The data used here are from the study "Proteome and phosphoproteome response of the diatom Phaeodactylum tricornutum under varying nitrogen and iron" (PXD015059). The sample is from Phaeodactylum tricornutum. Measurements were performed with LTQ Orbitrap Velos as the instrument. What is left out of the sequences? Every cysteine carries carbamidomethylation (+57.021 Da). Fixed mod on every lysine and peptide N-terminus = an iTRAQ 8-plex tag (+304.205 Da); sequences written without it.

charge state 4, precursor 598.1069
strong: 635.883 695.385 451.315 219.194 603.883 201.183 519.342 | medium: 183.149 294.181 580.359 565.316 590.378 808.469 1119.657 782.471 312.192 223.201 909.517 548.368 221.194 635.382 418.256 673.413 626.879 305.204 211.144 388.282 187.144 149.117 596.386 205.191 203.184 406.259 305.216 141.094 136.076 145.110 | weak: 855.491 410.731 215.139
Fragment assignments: 451.315: y1 +K, 580.359: y2 +E, 695.385: y3 +D, 808.469: y4 +I, 909.517: y5 +T, 1119.657: y7 +PL, 406.259: b1 +T, 519.342: b2 +L, 590.378: b3 +A, 635.883: b6 2+ +TM[Oxidation]K, 673.413: b4-H2O, 626.879: b6-H2O 2+, 782.471: b9-H2O 2+, 183.149: internal-PL-CO, 187.144: internal-LT-CO, 211.144: internal-PL, 215.139: internal-LT, 294.181: internal-PLT-H2O, 312.192: internal-PLT, 305.216: whole tag
Likeliest peptide: TLATM[Oxidation]KPLTIDEK
Confidence: 99%
Alternatives: n/a
Calculated mass: 2388.4066 Da
Precursor mass error: -3.4 ppm
Matched intensity: 62%
Precursor neutral mass: 2388.398 Da